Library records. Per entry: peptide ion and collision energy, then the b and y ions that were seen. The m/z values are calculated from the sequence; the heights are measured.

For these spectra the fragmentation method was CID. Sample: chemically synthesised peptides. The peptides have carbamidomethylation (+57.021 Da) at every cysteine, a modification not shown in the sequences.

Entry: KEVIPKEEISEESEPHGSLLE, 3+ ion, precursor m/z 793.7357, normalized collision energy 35
BEGIN PEAKS
1126.052;1.000 [y20++]
1116.573;0.981 [b20++]
955.455;0.775 [y17++]
752.394;0.730 [y7]
1060.031;0.717 [b19++]
814.407;0.540 [b14++]
470.297;0.521 [b4]
1061.531;0.446 [y19++]
968.468;0.342 [y9]
881.436;0.220 [y8]
931.463;0.215 [b16++]
1097.511;0.199 [y10]
695.445;0.196 [b6]
1313.586;0.193 [y12]
1003.489;0.177 [b18++]
749.885;0.165 [b13++]
641.848;0.112 [b11++]
258.145;0.101 [b2]
706.369;0.100 [b12++]
657.296;0.086 [y12++]
1066.614;0.083 [b9]
1226.554;0.082 [y11]
1011.997;0.082 [y18++]
655.341;0.065 [y6]
533.811;0.052 [b9++]
577.327;0.048 [b10++]
261.145;0.047 [y2]
357.213;0.047 [b3]
778.360;0.043 [y14++]
953.530;0.035 [b8]
567.350;0.033 [b5]
959.973;0.032 [b17++]
1153.646;0.026 [b10]
477.269;0.026 [b8++]
862.933;0.025 [b15++]
1426.670;0.024 [y13]
518.282;0.023 [y5]
1282.689;0.021 [b11]
824.488;0.020 [b7]
906.929;0.015 [y16++]
441.222;0.013 [y8++]
461.261;0.012 [y4]
842.881;0.011 [y15++]
613.780;0.010 [y11++]
374.229;0.010 [y3]
549.259;0.009 [y10++]
1555.712;0.009 [y14]
328.174;0.008 [y6++]
1627.806;0.008 [b14]
412.747;0.006 [b7++]
1411.731;0.006 [b12]
1684.755;0.006 [y15]
284.179;0.003 [b5++]
1498.764;0.003 [b13]
1909.903;0.003 [y17]
348.226;0.002 [b6++]
1812.850;0.001 [y16]
1861.918;0.001 [b16]
END PEAKS

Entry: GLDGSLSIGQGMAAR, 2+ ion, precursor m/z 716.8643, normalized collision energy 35
BEGIN PEAKS
690.335;1.000 [y7]
890.451;0.568 [y9]
803.419;0.309 [y8]
505.255;0.235 [y5]
633.314;0.164 [y6]
1003.535;0.142 [y10]
743.393;0.119 [b8]
543.277;0.107 [b6]
630.309;0.098 [b7]
317.193;0.089 [y3]
928.473;0.084 [b10]
448.234;0.076 [y4]
631.812;0.072 [y13++]
1116.535;0.066 [b12]
1187.573;0.064 [b13]
800.415;0.060 [b9]
1090.567;0.059 [y11]
985.495;0.039 [b11]
1258.610;0.038 [b14]
246.156;0.036 [y2]
430.193;0.035 [b5]
1147.589;0.034 [y12]
574.298;0.027 [y12++]
688.354;0.027 [y14++]
343.161;0.020 [b4]
402.213;0.016 [y8++]
545.787;0.015 [y11++]
1262.616;0.015 [y13]
286.140;0.013 [b3]
502.271;0.006 [y10++]
445.729;0.004 [y9++]
1375.700;0.002 [y14]
END PEAKS

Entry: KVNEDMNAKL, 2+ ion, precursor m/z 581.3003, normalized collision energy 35
BEGIN PEAKS
902.404;1.000 [b8]
934.430;0.394 [y8]
1033.498;0.319 [y9]
831.367;0.190 [b7]
260.197;0.164 [y2]
586.283;0.159 [b5]
717.324;0.137 [b6]
691.344;0.134 [y6]
445.277;0.102 [y4]
471.256;0.101 [b4]
1030.499;0.095 [b9]
331.234;0.070 [y3]
820.387;0.060 [y7]
515.753;0.050 [b9++]
451.705;0.044 [b8++]
228.171;0.042 [b2]
342.214;0.032 [b3]
359.165;0.024 [b6++]
416.187;0.015 [b7++]
517.253;0.009 [y9++]
576.317;0.008 [y5]
467.719;0.004 [y8++]
346.176;0.001 [y6++]
END PEAKS